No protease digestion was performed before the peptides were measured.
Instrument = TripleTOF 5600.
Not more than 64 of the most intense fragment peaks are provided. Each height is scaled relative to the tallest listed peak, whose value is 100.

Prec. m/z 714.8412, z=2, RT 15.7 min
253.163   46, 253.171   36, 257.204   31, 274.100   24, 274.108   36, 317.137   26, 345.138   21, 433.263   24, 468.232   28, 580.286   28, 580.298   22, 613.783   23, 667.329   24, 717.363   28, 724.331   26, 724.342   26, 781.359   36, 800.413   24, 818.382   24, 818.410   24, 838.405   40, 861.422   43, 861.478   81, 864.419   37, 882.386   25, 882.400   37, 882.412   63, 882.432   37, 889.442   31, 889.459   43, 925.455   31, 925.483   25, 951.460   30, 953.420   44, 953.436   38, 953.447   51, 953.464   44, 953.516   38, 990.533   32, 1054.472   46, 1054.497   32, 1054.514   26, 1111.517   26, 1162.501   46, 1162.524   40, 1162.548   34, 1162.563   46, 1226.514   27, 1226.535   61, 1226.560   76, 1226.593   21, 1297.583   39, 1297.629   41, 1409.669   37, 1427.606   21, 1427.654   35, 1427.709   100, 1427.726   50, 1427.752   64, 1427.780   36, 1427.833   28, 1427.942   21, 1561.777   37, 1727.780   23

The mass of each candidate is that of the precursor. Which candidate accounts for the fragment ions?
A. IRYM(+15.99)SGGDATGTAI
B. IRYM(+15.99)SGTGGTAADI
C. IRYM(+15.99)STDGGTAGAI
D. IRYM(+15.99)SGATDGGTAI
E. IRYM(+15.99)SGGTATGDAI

Option E: IRYM(+15.99)SGGTATGDAI. The b and y ion matches total 8 for A, 7 for B, 6 for C, 7 for D and 12 for E.

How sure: 99%
Annotation:
b2-NH3+ 253.163
int. ATGD 345.138
b3+ 433.263
b9-H2O++ 468.232
b4+ 580.286
b12++ 613.783
b5+ 667.329
b7-CH4SO+ 717.363
b6+ 724.342
b7+ 781.359
b8-CH4SO+ 818.410
b8-H2O+ 864.419
b8+ 882.412
a9+ 925.455
b9+ 953.447
b10+ 1054.497
b11+ 1111.517
b12-CH4SO+ 1162.548
b12+ 1226.535
b13+ 1297.583